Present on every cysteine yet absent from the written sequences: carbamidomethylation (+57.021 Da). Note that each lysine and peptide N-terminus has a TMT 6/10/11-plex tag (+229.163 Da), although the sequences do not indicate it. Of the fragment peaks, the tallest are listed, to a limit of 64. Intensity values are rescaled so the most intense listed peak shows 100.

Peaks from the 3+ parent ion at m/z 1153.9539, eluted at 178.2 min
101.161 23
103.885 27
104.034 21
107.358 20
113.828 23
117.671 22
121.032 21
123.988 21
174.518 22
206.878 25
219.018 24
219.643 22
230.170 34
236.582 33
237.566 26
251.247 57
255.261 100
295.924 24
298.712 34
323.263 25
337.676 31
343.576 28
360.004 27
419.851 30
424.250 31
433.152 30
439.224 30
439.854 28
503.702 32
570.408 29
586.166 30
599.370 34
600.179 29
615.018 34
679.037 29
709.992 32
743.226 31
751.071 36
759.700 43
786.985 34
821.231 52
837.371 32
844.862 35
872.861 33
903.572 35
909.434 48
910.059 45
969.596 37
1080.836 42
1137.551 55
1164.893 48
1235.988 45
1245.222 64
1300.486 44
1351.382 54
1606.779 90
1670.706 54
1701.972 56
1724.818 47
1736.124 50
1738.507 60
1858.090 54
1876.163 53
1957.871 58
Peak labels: 909.434 -> y7, 1137.551 -> y9, 1606.779 -> y14, 599.370 -> b3, 230.170 -> whole tag
ID: QQIQADLQDKNIALGIDIDQYNLTDR
Certainty: 0.60
Close rivals: other, 0.40

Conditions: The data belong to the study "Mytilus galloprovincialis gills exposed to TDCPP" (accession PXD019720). The sample derives from Mytilus galloprovincialis. The peptides come from proteins digested with trypsin. Acquired on LTQ Orbitrap Elite.